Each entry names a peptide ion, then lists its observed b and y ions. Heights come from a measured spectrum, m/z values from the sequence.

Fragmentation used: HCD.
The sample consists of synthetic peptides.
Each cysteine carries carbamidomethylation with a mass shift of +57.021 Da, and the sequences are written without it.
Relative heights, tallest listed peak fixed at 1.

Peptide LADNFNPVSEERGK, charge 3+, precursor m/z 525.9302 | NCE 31
<peaks>
    147.113|0.02 y1
    185.128|0.40 b2
    204.134|0.03 y2
    300.155|0.08 b3
    353.180|0.06 y6++
    360.235|0.06 y3
    414.198|0.08 b4
    451.241|0.41 y8++
    489.278|0.13 y4
    508.262|0.21 y9++
    561.267|0.07 b5
    581.796|0.16 y10++
    618.321|0.11 y5
    638.818|0.27 y11++
    675.310|0.27 b6
    696.331|0.85 y12++
    705.353|1.00 y6
    731.850|0.70 y13++
    772.362|0.04 b7
    804.421|0.10 y7
    901.474|0.66 y8
    1015.517|0.14 y9
    1162.585|0.02 y10
</peaks>

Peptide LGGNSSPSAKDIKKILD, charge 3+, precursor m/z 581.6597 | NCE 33
<peaks>
    134.045|0.23 y1
    171.113|0.35 b2
    228.134|0.15 b3
    247.129|0.12 y2
    365.247|0.06 y6++
    488.308|0.14 y4
    614.369|0.47 y11++
    616.403|0.04 y5
    657.885|0.22 y12++
    692.383|0.36 b14++
    701.401|0.24 y13++
    729.487|0.05 y6
    748.925|0.40 b15++
    758.422|0.13 y14++
    786.933|0.43 y15++
    815.444|1.00 y16++
    844.514|0.06 y7
    972.609|0.05 y8
    1014.485|0.08 b11
    1227.731|0.13 y11
</peaks>

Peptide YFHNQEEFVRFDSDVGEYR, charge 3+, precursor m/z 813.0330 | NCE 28
<peaks>
    338.182|0.31 y2
    448.198|0.46 b3
    562.241|0.08 b4
    623.315|0.31 y5
    745.357|0.08 y12++
    806.863|0.08 b12++
    809.878|0.15 y13++
    825.374|0.15 y7
    874.400|0.23 y14++
    907.892|0.15 b14++
    938.429|0.38 y15++
    995.451|1.00 y16++
    1050.458|0.15 b17++
    1063.980|0.54 y17++
</peaks>

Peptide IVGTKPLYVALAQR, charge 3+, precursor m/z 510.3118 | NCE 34
<peaks>
    175.119|0.16 y1
    213.160|0.23 b2
    244.153|0.02 y4++
    303.178|0.07 y2
    371.229|0.02 b4
    374.215|0.46 y3
    487.299|0.43 y4
    499.324|0.01 b5
    515.806|0.07 y9++
    558.336|0.84 y5
    579.853|0.12 y10++
    596.377|0.02 b6
    657.404|0.32 y6
    658.888|0.14 y12++
    708.422|0.12 y13++
    709.461|0.07 b7
    820.468|0.20 y7
    872.524|0.17 b8
    933.552|0.08 y8
    971.592|0.03 b9
    1030.604|1.00 y9
    1042.630|0.03 b10
</peaks>